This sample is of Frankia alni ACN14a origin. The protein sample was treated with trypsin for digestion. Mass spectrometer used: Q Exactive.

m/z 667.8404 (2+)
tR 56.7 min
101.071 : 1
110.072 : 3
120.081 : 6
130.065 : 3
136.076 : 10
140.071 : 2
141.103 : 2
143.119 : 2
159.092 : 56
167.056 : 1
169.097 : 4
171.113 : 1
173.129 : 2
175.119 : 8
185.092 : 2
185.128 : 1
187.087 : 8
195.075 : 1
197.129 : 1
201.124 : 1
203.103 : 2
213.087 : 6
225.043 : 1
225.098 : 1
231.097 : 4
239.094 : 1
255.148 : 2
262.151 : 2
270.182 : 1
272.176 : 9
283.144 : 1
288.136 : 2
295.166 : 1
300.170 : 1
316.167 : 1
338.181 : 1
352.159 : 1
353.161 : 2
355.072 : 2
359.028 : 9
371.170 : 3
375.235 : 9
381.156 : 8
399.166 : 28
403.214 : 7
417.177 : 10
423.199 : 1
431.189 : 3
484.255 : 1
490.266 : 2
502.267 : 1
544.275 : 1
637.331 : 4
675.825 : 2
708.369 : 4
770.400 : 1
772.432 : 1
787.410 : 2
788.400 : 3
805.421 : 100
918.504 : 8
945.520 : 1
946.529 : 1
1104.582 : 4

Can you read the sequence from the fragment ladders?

Converting the precursor at m/z 667.8404 (2+) to neutral mass gives 1333.666 Da.

y-ion series, C-terminus onward, starting at 19.018 (water plus a proton):
y1 175.119: +156.101 = R
y2 262.151: +87.032 = S
y3 375.235: +113.084 = L/I
y4 490.266: +115.031 = D
y5 637.331: +147.065 = F
y6 708.369: +71.038 = A
y7 805.421: +97.052 = P
y8 918.504: +113.083 = L/I
y9 1104.582: +186.078 = W
Beyond the last y ion, up to the whole peptide (MH+): 230.09 = a gap (could be E + T, or M + V, in either order)

The b ladder begins at 1.007 (a proton) and is read from the N-terminus:
b2 231.097: +230.090 = a gap (could be E + T, or M + V, in either order)
b3 417.177: +186.080 = W

Putting the steps together: {230.090}WLPAFDLSR. This is not a full sequence. Leu and Ile weigh the same, so both are written L.

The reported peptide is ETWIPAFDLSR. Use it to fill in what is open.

ET accounts for the 230.090 gap (calc. 230.090).
Total: 1333.667 Da calculated, 1333.666 Da from the precursor.

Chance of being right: 99%
Identified fragments: 120.081: imm. F; 141.103: int. PA-CO; 159.092: imm. W; 169.097: int. PA; 173.129: int. LS-CO; 175.119: y1+; 201.124: int. LS; 203.103: a2+; 213.087: b2-H2O+; 231.097: b2+; 262.151: y2+; 272.176: int. WI-CO; 288.136: int. TW; 300.170: int. WI; 316.167: int. PAF; 375.235: y3+; 399.166: b3-H2O+; 403.214: y7++; 417.177: b3+; 490.266: y4+; 544.275: int. PAFDL; 637.331: y5+; 708.369: y6+; 787.410: y7-H2O+; 788.400: y7-NH3+; 805.421: y7+; 918.504: y8+; 1104.582: y9+